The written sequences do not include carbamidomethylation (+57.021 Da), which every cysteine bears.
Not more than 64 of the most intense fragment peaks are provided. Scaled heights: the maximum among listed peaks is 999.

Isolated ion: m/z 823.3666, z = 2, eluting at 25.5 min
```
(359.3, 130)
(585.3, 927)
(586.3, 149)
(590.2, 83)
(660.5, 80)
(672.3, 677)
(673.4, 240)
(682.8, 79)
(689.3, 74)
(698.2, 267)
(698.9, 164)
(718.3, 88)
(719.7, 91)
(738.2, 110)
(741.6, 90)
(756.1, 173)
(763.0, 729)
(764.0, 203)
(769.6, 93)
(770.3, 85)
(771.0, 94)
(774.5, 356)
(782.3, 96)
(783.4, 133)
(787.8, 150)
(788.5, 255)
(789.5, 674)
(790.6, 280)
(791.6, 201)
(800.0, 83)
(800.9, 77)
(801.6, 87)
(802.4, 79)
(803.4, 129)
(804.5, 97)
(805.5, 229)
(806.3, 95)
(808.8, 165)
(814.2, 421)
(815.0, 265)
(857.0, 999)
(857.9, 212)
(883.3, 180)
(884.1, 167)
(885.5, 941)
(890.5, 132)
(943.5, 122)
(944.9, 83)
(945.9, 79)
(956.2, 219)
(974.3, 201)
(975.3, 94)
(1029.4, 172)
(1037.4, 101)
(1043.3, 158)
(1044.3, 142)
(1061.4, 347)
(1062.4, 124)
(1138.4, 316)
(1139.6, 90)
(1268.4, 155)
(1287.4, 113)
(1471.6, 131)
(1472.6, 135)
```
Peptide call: SYQETM[Oxidation]SMSPEAIR [99%]
Mods: oxidation on M6
Chemical formula: C67H108N18O26S2
Mass error: +3.8 ppm
Explained intensity: 38%
Backbone bonds with an ion: 9 of 13
Taxon: Eubacterium limosum
Residues whose order the peaks leave open: S1-Y2, Q3-E4, P10-E11, A12-I13
Peak annotations: {"y3": 359.3, "y5": 585.3, "y5 isotope": 586.3, "y6": 672.3, "y6 isotope": 673.4, "y12-H2O^2+": 689.3, "y12^2+": 698.2, "b6-H2O": 738.2, "y7": 803.4, "p-H2O^2+": 814.2, "y8": 890.5, "b8-H2O": 956.2, "b8": 974.3, "b8 isotope": 975.3, "y9": 1037.4, "b9-H2O": 1043.3, "b9": 1061.4, "b9 isotope": 1062.4, "y10": 1138.4, "y10 isotope": 1139.6, "b11": 1287.4, "b13": 1471.6, "b13 isotope": 1472.6}

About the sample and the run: Sample source (organism): Eubacterium limosum. Experimental condition: strain: ATCC 8486; genome: CP019962.1; material: cells; treatment: gamma-butyrobetaine as growth substrate; dose: 50 mM; medium: defined anaerobic low salt medium. Digested with trypsin. The peptides were measured on Orbitrap Fusion. Fragment tolerance: 0.5 m/z.